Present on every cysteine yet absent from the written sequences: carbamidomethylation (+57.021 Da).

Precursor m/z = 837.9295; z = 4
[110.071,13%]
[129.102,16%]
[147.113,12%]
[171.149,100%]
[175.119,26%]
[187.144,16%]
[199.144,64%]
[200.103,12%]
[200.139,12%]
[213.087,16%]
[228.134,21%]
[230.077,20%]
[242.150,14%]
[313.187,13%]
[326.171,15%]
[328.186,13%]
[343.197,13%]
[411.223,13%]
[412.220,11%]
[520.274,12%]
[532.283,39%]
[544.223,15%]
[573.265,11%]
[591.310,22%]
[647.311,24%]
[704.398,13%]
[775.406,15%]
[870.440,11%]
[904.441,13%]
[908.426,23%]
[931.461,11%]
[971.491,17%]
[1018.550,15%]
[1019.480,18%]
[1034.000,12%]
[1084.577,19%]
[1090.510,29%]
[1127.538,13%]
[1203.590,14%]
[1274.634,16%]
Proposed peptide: VVETIQAQLLSTHDQPSVQALADEKN(+0.98)GAQTR
Certainty: probable
Modifications: deamidation on N26
Formula: C141H234N42O52
Theoretical neutral mass: 3347.6957 Da
Bond coverage: 12 of 30
Protein match: Serine/threonine-protein kinase BRSK1 (BRSK1, Q8TDC3)
Location: 705-735
Taxon: Homo sapiens
Neutral mass: 3347.689 Da
Order taken from the database: T4-L10, S11-Q19, G27-T30
Fragment ions: y1 (175.119), y5 (532.283), y6 (647.311), y7 (775.406), y8 (904.441), y9 (1019.480), y10 (1090.510), y11 (1203.590), y12 (1274.634), y21(2+) (1127.538), b2 (199.144), b3 (328.186), b4-H2O (411.223), a2 (171.149), int QA (200.103), int VQ-CO (200.139), int VQ (228.134), int IQ (242.150), int IQA (313.187), int TIQ (343.197), int QPSV (412.220), imm H (110.071)

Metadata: The sample derives from Homo sapiens. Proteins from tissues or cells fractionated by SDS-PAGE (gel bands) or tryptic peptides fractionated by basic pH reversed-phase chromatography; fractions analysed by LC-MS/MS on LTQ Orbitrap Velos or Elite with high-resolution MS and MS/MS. The sample: clinical group: histologically normal; time: adult; material: frontal cortex; extract: basic reversed-phase peptide fractionation; method: basic reversed-phase fractionation, LTQ Orbitrap Elite; fraction: 18. The digestion used trypsin. Which fragmentation method? HCD.